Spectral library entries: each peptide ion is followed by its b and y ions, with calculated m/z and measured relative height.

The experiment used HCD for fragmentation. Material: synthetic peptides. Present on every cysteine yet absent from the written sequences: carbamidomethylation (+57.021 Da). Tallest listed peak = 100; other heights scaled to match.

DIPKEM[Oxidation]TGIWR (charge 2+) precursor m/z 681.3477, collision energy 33
m=175.119 h=4 [y1+]
m=229.118 h=2 [b2+]
m=326.171 h=1 [b3+]
m=361.198 h=2 [y2+]
m=474.282 h=1 [y3+]
m=501.252 h=1 [b9++]
m=518.766 h=11 [y8++]
m=531.304 h=4 [y4+]
m=567.292 h=100 [y9++]
m=583.309 h=1 [b5+]
m=623.834 h=4 [y10++]
m=632.352 h=4 [y5+]
m=779.387 h=6 [y6+]
m=908.429 h=15 [y7+]
m=1036.524 h=5 [y8+]
m=1133.577 h=8 [y9+]

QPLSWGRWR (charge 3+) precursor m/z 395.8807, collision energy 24
m=175.119 h=5 [y1+]
m=287.664 h=17 [y4++]
m=361.198 h=1 [y2+]
m=380.704 h=31 [y5++]
m=424.220 h=100 [y6++]
m=480.762 h=71 [y7++]
m=506.262 h=1 [b8++]
m=529.288 h=8 [y8++]

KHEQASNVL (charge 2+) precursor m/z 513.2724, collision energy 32
m=132.102 h=19 [y1+]
m=231.170 h=14 [y2+]
m=266.161 h=8 [b2+]
m=297.653 h=3 [b5++]
m=341.169 h=7 [b6++]
m=395.204 h=6 [b3+]
m=398.191 h=39 [b7++]
m=447.725 h=13 [b8++]
m=523.262 h=5 [b4+]
m=594.299 h=12 [b5+]
m=681.331 h=13 [b6+]
m=795.374 h=100 [b7+]
m=894.443 h=20 [b8+]

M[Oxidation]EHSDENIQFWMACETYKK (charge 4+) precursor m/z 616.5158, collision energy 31
m=147.113 h=38 [y1+]
m=275.208 h=12 [y2+]
m=308.605 h=5 [b5++]
m=373.127 h=6 [b6++]
m=414.144 h=7 [b3+]
m=414.700 h=7 [y6++]
m=430.148 h=18 [b7++]
m=438.271 h=12 [y3+]
m=450.218 h=14 [y7++]
m=486.690 h=25 [b8++]
m=515.738 h=26 [y8++]
m=539.319 h=10 [y4+]
m=608.778 h=45 [y9++]
m=616.203 h=8 [b5+]
m=668.361 h=17 [y5+]
m=682.312 h=69 [y10++]
m=745.246 h=25 [b6+]
m=746.342 h=31 [y11++]
m=828.392 h=26 [y6+]
m=859.289 h=100 [b7+]
m=899.429 h=48 [y7+]
m=1030.470 h=47 [y8+]
m=1216.549 h=16 [y9+]

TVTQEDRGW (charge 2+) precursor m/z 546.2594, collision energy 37
m=201.123 h=32 [b2+]
m=205.097 h=3 [y1+]
m=262.119 h=4 [y2+]
m=302.171 h=3 [b3+]
m=395.678 h=1 [y6++]
m=418.220 h=21 [y3+]
m=446.201 h=1 [y7++]
m=533.247 h=24 [y4+]
m=662.289 h=47 [y5+]
m=790.348 h=25 [y6+]
m=891.396 h=100 [y7+]
m=990.464 h=2 [y8+]

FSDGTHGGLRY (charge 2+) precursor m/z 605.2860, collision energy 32
m=182.081 h=5 [y1+]
m=235.108 h=13 [b2+]
m=338.182 h=5 [y2+]
m=350.135 h=3 [b3+]
m=351.688 h=64 [y6++]
m=402.212 h=6 [y7++]
m=407.156 h=2 [b4+]
m=430.722 h=37 [y8++]
m=451.266 h=2 [y3+]
m=488.236 h=30 [y9++]
m=508.204 h=2 [b5+]
m=508.288 h=15 [y4+]
m=514.749 h=10 [b10++]
m=531.752 h=56 [y10++]
m=565.309 h=100 [y5+]
m=645.263 h=6 [b6+]
m=702.368 h=66 [y6+]
m=759.306 h=1 [b8+]
m=803.416 h=15 [y7+]
m=860.437 h=34 [y8+]
m=872.390 h=2 [b9+]
m=975.464 h=37 [y9+]
m=1062.496 h=23 [y10+]

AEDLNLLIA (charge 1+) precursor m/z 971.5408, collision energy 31
m=316.114 h=56 [b3+]
m=429.198 h=41 [b4+]
m=543.241 h=40 [b5+]
m=656.325 h=100 [b6+]
m=769.409 h=31 [b7+]

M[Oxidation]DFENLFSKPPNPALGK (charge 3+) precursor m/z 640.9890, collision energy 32
m=147.113 h=15 [y1+]
m=204.134 h=24 [y2+]
m=263.070 h=27 [b2+]
m=317.218 h=10 [y3+]
m=348.706 h=5 [y7++]
m=388.255 h=2 [y4+]
m=397.232 h=47 [y8++]
m=410.138 h=17 [b3+]
m=461.279 h=5 [y9++]
m=485.308 h=17 [y5+]
m=504.795 h=2 [y10++]
m=539.181 h=5 [b4+]
m=578.330 h=17 [y11++]
m=599.351 h=6 [y6+]
m=634.872 h=5 [y12++]
m=653.224 h=5 [b5+]
m=691.893 h=8 [y13++]
m=696.404 h=21 [y7+]
m=756.414 h=13 [y14++]
m=766.308 h=6 [b6+]
m=793.457 h=100 [y8+]
m=829.949 h=12 [y15++]
m=887.462 h=5 [y16++]
m=921.552 h=7 [y9+]
m=1008.584 h=16 [y10+]
m=1155.652 h=7 [y11+]

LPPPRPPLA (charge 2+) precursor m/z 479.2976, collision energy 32
m=211.144 h=12 [b2+]
m=281.179 h=1 [b5++]
m=300.192 h=1 [y3+]
m=308.197 h=1 [b3+]
m=325.703 h=1 [y6++]
m=329.705 h=1 [b6++]
m=374.229 h=25 [y7++]
m=378.232 h=1 [b7++]
m=397.245 h=2 [y4+]
m=422.756 h=37 [y8++]
m=553.346 h=2 [y5+]
m=561.351 h=1 [b5+]
m=650.398 h=22 [y6+]
m=658.404 h=1 [b6+]
m=747.451 h=100 [y7+]
m=755.456 h=1 [b7+]
m=844.504 h=5 [y8+]

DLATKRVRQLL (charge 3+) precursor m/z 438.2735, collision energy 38
m=132.102 h=9 [y1+]
m=229.118 h=8 [b2+]
m=245.186 h=2 [y2+]
m=300.155 h=1 [b3+]
m=392.761 h=2 [y6++]
m=456.809 h=5 [y7++]
m=470.788 h=1 [b8++]
m=507.333 h=20 [y8++]
m=542.851 h=100 [y9++]
m=599.393 h=6 [y10++]
m=628.414 h=5 [y5+]

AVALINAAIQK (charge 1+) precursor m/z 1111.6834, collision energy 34
m=147.113 h=7 [y1+]
m=171.113 h=14 [b2+]
m=242.150 h=100 [b3+]
m=275.171 h=15 [y2+]
m=355.234 h=82 [b4+]
m=388.255 h=20 [y3+]
m=459.293 h=29 [y4+]
m=468.318 h=22 [b5+]
m=530.330 h=30 [y5+]
m=582.361 h=12 [b6+]
m=644.373 h=39 [y6+]
m=653.398 h=39 [b7+]
m=724.435 h=36 [b8+]
m=757.457 h=14 [y7+]

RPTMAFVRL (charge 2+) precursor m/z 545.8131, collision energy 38
m=132.102 h=37 [y1+]
m=254.161 h=4 [b2+]
m=288.203 h=8 [y2+]
m=467.763 h=14 [y8++]
m=480.266 h=50 [b8++]
m=486.249 h=7 [b4+]
m=534.340 h=8 [y4+]
m=557.286 h=46 [b5+]
m=605.377 h=12 [y5+]
m=704.355 h=92 [b6+]
m=736.417 h=28 [y6+]
m=803.423 h=40 [b7+]
m=837.465 h=39 [y7+]
m=934.518 h=100 [y8+]

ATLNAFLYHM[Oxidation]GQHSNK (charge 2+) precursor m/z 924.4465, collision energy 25
m=348.188 h=71 [y3+]
m=400.219 h=16 [b4+]
m=471.256 h=41 [b5+]
m=485.247 h=41 [y4+]
m=615.788 h=17 [y10++]
m=618.325 h=15 [b6+]
m=670.327 h=43 [y6+]
m=689.322 h=25 [y11++]
m=724.841 h=28 [y12++]
m=731.409 h=19 [b7+]
m=781.862 h=49 [y13++]
m=794.372 h=15 [b14++]
m=817.362 h=52 [y7+]
m=838.404 h=43 [y14++]
m=851.394 h=52 [b15++]
m=954.421 h=100 [y8+]
m=1031.531 h=32 [b9+]
m=1117.484 h=96 [y9+]
m=1178.566 h=30 [b10+]
m=1230.568 h=52 [y10+]
m=1363.646 h=27 [b12+]
m=1377.637 h=46 [y11+]
m=1448.674 h=16 [y12+]
m=1500.705 h=20 [b13+]
m=1562.717 h=18 [y13+]
m=1675.801 h=13 [y14+]

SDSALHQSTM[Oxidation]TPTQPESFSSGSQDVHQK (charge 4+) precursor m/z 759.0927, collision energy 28
m=147.113 h=8 [y1+]
m=203.066 h=10 [b2+]
m=275.171 h=6 [y2+]
m=290.098 h=4 [b3+]
m=412.230 h=13 [y3+]
m=421.212 h=4 [y7++]
m=493.239 h=4 [y9++]
m=511.299 h=6 [y4+]
m=511.571 h=10 [y14+++]
m=536.755 h=8 [y10++]
m=537.730 h=6 [b10++]
m=588.253 h=6 [b11++]
m=610.289 h=6 [y11++]
m=620.290 h=33 [y17+++]
m=626.326 h=7 [y5+]
m=636.780 h=4 [b12++]
m=653.805 h=12 [y12++]
m=687.304 h=4 [b13++]
m=739.337 h=11 [b7+]
m=751.333 h=10 [b14++]
m=754.384 h=10 [y6+]
m=766.852 h=100 [y14++]
m=826.369 h=7 [b8+]
m=830.882 h=7 [y15++]
m=841.416 h=8 [y7+]
m=881.406 h=17 [y16++]
m=898.438 h=12 [y8+]
m=927.417 h=10 [b9+]
m=929.932 h=53 [y17++]
m=944.435 h=5 [y26+++]
m=980.456 h=8 [y18++]
m=981.431 h=16 [b18++]
m=985.470 h=12 [y9+]
m=1072.502 h=14 [y10+]
m=1074.452 h=10 [b10+]
m=1175.500 h=18 [b11+]
m=1306.602 h=6 [y12+]
m=1532.698 h=8 [y14+]